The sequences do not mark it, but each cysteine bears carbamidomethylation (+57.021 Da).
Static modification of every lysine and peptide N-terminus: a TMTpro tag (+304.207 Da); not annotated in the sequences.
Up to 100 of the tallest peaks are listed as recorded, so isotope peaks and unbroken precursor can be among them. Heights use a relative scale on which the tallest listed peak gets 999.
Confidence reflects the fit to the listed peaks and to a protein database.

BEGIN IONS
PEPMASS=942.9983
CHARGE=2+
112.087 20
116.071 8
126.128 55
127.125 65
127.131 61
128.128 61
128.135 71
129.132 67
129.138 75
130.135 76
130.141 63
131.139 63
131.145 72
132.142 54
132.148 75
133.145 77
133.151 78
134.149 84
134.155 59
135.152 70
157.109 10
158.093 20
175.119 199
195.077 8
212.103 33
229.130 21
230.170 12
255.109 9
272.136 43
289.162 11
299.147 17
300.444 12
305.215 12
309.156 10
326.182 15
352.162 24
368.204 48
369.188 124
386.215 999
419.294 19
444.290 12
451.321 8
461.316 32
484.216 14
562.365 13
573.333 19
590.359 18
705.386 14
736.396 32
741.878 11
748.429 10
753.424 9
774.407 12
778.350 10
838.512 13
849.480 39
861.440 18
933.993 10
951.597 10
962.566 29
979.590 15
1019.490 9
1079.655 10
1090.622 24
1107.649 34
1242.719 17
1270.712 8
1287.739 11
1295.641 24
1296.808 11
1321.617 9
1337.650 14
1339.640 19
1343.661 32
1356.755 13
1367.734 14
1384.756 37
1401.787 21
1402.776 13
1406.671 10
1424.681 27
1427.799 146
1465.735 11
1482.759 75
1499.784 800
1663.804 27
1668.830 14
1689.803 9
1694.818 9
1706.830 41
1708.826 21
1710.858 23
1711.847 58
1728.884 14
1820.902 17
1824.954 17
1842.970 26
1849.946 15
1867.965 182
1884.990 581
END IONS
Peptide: REYLLQYNDPNR, 99%
PTMs: only the fixed ones; Chemical formula: C77[13C]7H130N22[15N]2O25; Explained intensity: 82%; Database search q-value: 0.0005; Measured neutral mass: 1883.982 Da
Fragment assignments: 112.087 [immonium R-NH3] | 126.128 [tag reporter] | 127.125 [tag reporter] | 127.131 [tag reporter] | 128.128 [tag reporter] | 128.135 [tag reporter] | 129.132 [tag reporter] | 129.138 [tag reporter] | 130.135 [tag reporter] | 130.141 [tag reporter] | 131.139 [tag reporter] | 131.145 [tag reporter] | 132.142 [tag reporter] | 132.148 [tag reporter] | 133.145 [tag reporter] | 133.151 [tag reporter] | 134.149 [tag reporter] | 134.155 [tag reporter] | 135.152 [tag reporter] | 157.109 [y1-H2O] | 158.093 [y1-NH3] | 175.119 [y1] | 212.103 [PN internal] | 272.136 [y2-NH3] | 289.162 [y2] | 305.215 [whole tag] | 368.204 [y3-H2O] | 369.188 [y3-NH3] | 386.215 [y3] | 461.316 [b1] | 484.216 [y4-NH3] | 562.365 [a2] | 573.333 [b2-NH3] | 590.359 [b2] | 736.396 [b3-NH3] | 741.878 [b9-NH3^2+] | 753.424 [b3] | 778.350 [y6] | 849.480 [b4-NH3] | 933.993 [p-H2O^2+] | 951.597 [a5] | 962.566 [b5-NH3] | 979.590 [b5] | 1019.490 [y8] | 1079.655 [a6] | 1090.622 [b6-NH3] | 1107.649 [b6] | 1242.719 [a7] | 1270.712 [b7] | 1295.641 [y10] | 1356.755 [a8] | 1367.734 [b8-NH3] | 1384.756 [b8] | 1406.671 [y11-H2O] | 1424.681 [y11] | 1482.759 [b9-NH3] | 1499.784 [b9] | 1884.990 [p]

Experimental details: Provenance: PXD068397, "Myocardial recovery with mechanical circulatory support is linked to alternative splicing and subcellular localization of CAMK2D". The sample was obtained from Homo sapiens. Digestion was done with trypsin. The mass spectrometer used for acquisition was Q Exactive HF-X. These are deconvoluted peaks, so an ion of higher charge, the precursor included, can appear at its 1+ m/z.